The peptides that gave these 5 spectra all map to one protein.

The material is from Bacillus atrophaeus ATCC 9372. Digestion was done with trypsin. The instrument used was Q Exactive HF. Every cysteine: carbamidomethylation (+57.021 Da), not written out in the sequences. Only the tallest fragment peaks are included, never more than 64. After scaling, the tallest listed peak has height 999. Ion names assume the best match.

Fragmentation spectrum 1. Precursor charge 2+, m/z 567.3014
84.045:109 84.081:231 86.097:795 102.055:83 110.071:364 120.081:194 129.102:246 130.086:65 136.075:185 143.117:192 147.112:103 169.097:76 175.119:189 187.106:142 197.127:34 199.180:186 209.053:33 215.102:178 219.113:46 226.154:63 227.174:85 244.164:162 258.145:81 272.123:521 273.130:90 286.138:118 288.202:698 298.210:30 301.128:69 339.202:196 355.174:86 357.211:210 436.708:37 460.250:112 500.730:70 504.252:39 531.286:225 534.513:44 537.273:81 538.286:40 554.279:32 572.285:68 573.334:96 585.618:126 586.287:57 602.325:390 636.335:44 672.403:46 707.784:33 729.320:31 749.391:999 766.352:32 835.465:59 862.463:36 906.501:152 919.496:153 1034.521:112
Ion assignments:
175.119 → y1
288.202 → y2
460.250 → y4
531.286 → y5
602.325 → y6
749.391 → y7
919.496 → y9
1034.521 → y10
215.102 → b2
272.123 → b3
187.106 → a2
219.113 → int. FA
286.138 → int. DGI
86.097 → imm(L/I)
120.081 → imm(F)
Top hit: VDGIFAAGDIR (firm)

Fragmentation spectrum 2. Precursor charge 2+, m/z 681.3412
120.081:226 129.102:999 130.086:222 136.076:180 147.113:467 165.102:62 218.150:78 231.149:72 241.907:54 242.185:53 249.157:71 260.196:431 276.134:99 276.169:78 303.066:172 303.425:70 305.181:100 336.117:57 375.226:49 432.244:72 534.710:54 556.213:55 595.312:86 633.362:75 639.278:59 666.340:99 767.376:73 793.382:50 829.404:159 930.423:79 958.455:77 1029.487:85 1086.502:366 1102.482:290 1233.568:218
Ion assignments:
147.113 → y1
260.196 → y2
375.226 → y3
432.244 → y4
595.312 → y5
666.340 → y6
829.404 → y7
958.455 → y8
1029.487 → y9
1086.502 → y10
1233.568 → y11
276.169 → b2
767.376 → b7
930.423 → b8
1102.482 → b10
129.102 → y1-H2O
130.086 → y1-NH3
242.185 → y2-H2O
276.134 → int. FGA
336.117 → int. YGD
120.081 → imm(F)
136.076 → imm(Y)
Top hit: KFGAEYAYGDIK (firm)

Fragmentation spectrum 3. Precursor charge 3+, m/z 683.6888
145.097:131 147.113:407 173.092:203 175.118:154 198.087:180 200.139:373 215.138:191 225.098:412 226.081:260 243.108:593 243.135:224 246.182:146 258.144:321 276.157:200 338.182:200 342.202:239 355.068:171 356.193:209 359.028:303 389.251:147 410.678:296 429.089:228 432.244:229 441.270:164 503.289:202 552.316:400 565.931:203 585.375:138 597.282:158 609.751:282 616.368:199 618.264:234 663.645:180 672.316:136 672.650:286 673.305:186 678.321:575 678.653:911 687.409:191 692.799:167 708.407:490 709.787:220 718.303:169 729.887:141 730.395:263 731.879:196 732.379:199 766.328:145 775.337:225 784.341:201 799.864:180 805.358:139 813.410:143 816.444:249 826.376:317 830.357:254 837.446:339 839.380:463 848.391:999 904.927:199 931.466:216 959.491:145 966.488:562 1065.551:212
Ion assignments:
175.118 → y1
389.251 → y3
552.316 → y4
708.407 → y6
837.446 → y7
966.488 → y8
1065.551 → y9
243.135 → b2
342.202 → b3
441.270 → b4
215.138 → a2
Top hit: ELVVVGGGDSAVEEGVYLTR (firm)

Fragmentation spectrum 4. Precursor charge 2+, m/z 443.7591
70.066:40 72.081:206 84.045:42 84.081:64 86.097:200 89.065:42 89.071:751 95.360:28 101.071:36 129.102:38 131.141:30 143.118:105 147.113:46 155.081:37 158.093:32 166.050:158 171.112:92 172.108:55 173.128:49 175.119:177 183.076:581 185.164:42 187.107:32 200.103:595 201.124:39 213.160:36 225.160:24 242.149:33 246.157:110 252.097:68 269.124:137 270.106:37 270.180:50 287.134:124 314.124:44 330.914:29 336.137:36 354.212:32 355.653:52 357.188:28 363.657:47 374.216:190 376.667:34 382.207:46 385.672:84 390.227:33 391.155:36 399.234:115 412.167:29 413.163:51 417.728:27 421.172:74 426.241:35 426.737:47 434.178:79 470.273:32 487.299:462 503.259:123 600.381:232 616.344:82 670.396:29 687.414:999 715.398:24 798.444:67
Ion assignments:
175.119 → y1
246.157 → y2
374.216 → y3
487.299 → y4
600.381 → y5
687.414 → y6
200.103 → b2
287.134 → b3
158.093 → y1-NH3
357.188 → y3-NH3
470.273 → y4-NH3
670.396 → y6-NH3
798.444 → y7-NH3
399.234 → y7-H2O++
183.076 → b2-NH3
269.124 → b3-H2O
270.106 → b3-NH3
382.207 → b4-H2O
172.108 → a2
173.128 → int. SI-CO
201.124 → int. SI
242.149 → int. LQ
84.045 → imm(Q-NH3)
86.097 → imm(L/I)
101.071 → imm(Q)
Top hit: AQSILQAR (firm)

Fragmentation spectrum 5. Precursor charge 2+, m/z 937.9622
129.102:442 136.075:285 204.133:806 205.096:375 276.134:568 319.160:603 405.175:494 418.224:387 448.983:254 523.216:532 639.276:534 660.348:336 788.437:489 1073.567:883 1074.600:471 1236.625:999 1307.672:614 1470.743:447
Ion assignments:
204.133 → y2
319.160 → y3
418.224 → y4
660.348 → y6
788.437 → y7
1073.567 → y10
1236.625 → y11
1307.672 → y12
1470.743 → y13
205.096 → b2
276.134 → b3
405.175 → b4
639.276 → b6
129.102 → y1-H2O
136.075 → imm(Y)
Top hit: FGAEYAYGDIKEIVDGK (firm)

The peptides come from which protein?
Thioredoxin reductase (BATR1942_15300, A0ABM5M1P7).

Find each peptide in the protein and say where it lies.
KFGAEYAYGDIK (74-85), FGAEYAYGDIKEIVDGK (75-91), ELVVVGGGDSAVEEGVYLTR (147-166), AQSILQAR (182-189), VDGIFAAGDIR (270-280).

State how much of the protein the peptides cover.
57 of 316 amino acid residues (18%).